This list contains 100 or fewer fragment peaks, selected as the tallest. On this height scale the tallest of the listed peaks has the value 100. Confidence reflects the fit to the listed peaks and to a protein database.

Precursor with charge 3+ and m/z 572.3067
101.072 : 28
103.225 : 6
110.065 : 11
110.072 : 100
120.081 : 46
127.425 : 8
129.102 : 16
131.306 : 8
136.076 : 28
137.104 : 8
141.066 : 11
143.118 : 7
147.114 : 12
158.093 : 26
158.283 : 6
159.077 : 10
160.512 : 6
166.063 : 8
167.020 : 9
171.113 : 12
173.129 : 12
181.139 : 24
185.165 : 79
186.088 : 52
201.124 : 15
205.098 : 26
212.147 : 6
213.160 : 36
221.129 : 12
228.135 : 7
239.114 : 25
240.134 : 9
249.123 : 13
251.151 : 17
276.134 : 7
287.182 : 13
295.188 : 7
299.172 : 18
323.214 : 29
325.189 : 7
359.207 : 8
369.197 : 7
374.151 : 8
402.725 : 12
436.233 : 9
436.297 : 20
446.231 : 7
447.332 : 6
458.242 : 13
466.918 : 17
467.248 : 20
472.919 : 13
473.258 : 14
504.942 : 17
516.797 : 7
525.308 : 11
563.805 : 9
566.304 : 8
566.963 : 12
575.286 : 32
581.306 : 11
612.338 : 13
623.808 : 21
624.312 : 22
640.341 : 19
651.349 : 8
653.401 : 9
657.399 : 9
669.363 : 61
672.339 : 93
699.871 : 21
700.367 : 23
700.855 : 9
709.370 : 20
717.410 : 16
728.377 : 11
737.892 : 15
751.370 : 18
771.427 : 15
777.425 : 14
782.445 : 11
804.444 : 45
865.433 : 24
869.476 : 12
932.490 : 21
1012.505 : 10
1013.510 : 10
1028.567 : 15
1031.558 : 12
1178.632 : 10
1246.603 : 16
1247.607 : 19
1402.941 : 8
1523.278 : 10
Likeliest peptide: NAIHTFVQSGSHLAAR(+6)
Match confidence: firm
Mods: a heavy SILAC label on R16; Calculated monoisotopic mass: 1713.9006 Da; From protein: Catalase (CAT, P04040); Observed mass: 1713.898 Da; Residues the ladder does not order: N1-A2, G10-S11
Fragment assignments: y1 (181.139), y3 (323.214), y4 (436.297), y5^2 (287.182), y7 (717.410), y7^2 (359.207), y8 (804.444), y8^2 (402.725), y9 (932.490), y10 (1031.558), y11 (1178.632), y12^2 (640.341), y13^3 (472.919), b2 (186.088), b3 (299.172), b4 (436.233), y9-NH3^2 (458.242), y11-NH3^2 (581.306), y13-H2O^2 (699.871), y13-NH3^2 (700.367), a2 (158.093), parent-H2O^3 (566.304), imm Q (101.072), imm H (110.072), imm F (120.081), y13^3 M+1 (473.258)

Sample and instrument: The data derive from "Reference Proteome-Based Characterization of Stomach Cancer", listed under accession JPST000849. The sample comes from Homo sapiens. Sample details: strain: SNU-1; material: cells; health: stomach cancer; fraction: fraction 7. The peptides come from proteins digested with trypsin. Fragmentation by HCD; spectra measured on Q Exactive.